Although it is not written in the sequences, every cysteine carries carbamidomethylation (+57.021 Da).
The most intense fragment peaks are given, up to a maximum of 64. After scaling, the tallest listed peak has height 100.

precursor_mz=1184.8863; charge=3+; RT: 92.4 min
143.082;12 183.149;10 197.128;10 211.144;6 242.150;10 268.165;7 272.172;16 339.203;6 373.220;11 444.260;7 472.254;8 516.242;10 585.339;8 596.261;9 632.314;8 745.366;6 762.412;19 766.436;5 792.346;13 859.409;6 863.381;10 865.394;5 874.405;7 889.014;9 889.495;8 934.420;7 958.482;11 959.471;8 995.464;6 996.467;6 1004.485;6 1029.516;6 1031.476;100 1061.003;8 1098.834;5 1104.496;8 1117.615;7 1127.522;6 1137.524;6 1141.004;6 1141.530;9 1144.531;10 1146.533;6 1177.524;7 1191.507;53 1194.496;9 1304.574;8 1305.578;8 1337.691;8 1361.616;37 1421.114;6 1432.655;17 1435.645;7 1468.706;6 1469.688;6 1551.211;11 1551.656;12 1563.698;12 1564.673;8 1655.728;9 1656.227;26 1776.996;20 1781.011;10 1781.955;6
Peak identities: {"y2 +PR": 272.17, "y3 +T": 373.22, "y5 +MQ": 632.31, "y6 +C": 792.35, "y7 +A": 863.38, "y8 +A": 934.42, "y9 +P": 1031.48, "y9²⁺": 516.24, "y10 +C": 1191.51, "y10²⁺": 596.26, "y11 +L": 1304.57, "y12 +G": 1361.62, "y13 +A": 1432.66, "y14 +M": 1563.70, "b2 +AA": 143.08, "b3 +V": 242.15, "b4 +P": 339.20, "int(PL-CO)": 183.15, "int(VP)": 197.13, "int(PL)": 211.14, "int(AVP)": 268.17, "int(PLGGF)": 472.25, "int(PLGGFL)": 585.34, "y11 isotope": 1305.58}
Possible peptides:
1. AAVPLGGFLCNVADKSGAMEMAGLCPAACMQTPR selected as M+1: 65%
2. AAVPLGGFLCN[+0.9840]VADKSGAMEMAGLCPAACMQTPR: 25%
Either deamidation, or the instrument picked a heavier isotope.
Species: Homo sapiens
Observed mass: 3551.637 Da (M+1 peak)

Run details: Organism: Homo sapiens. Sample details: extract: whole proteome; method: triplex SILAC (light/medium/heavy), basic reversed-phase fractionation, Q Exactive; silac mix: light lenalidomide 1 uM, medium lenalidomide 10 uM, heavy DMSO; fraction: 04. Digest: trypsin. Fragmentation was done with HCD.